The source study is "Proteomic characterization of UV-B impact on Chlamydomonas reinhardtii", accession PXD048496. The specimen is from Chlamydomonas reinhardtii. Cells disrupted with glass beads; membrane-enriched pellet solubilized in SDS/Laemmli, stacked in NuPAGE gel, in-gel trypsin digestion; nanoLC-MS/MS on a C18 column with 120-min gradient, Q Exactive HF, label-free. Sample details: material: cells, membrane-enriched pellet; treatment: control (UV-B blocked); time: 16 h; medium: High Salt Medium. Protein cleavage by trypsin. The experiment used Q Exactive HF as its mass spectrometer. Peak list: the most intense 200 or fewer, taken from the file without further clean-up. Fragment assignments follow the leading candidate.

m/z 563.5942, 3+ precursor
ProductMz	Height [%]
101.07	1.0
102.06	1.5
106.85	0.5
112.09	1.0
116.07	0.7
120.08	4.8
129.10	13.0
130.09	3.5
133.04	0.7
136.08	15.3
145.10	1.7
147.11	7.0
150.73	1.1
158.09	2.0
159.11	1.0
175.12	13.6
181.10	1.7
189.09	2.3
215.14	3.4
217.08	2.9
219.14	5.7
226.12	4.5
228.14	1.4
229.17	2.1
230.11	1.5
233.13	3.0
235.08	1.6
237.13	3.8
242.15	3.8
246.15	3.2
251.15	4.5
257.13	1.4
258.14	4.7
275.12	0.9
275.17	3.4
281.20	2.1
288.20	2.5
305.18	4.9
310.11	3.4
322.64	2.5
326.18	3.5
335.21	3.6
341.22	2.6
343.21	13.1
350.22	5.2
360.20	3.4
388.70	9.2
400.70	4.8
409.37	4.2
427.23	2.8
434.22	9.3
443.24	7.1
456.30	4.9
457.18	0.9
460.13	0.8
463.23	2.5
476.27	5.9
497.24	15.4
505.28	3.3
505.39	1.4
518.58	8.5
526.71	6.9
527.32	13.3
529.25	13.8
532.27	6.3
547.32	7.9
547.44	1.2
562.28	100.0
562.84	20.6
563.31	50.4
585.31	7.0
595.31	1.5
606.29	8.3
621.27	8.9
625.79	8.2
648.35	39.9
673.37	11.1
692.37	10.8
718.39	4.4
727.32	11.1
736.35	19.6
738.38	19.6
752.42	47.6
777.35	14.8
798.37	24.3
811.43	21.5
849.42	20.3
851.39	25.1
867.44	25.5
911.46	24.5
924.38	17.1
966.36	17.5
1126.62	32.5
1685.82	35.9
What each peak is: 102.06 E immonium, 116.07 y2-NH3^2, 129.10 y1-H2O, 130.09 y1-NH3, 136.08 Y immonium, 147.11 y1, 258.14 a3, 305.18 y3, 434.22 y4, 497.24 b6-H2O, 547.32 y5, 648.35 y6, 727.32 b8-CH4SO, 811.43 y7
Ranking: {"SPTAASM[Oxidation]ESYTLEGTK": "probable"}
Formula: C70H113N17O29S | Theoretical neutral mass: 1687.7611 Da | Mass error: -0.2 ppm | Explained intensity: 17% | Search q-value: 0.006 | Protein match: Uncharacterized protein (CHLRE_01g051500v5, A8HNG8) | Position in protein: 76-91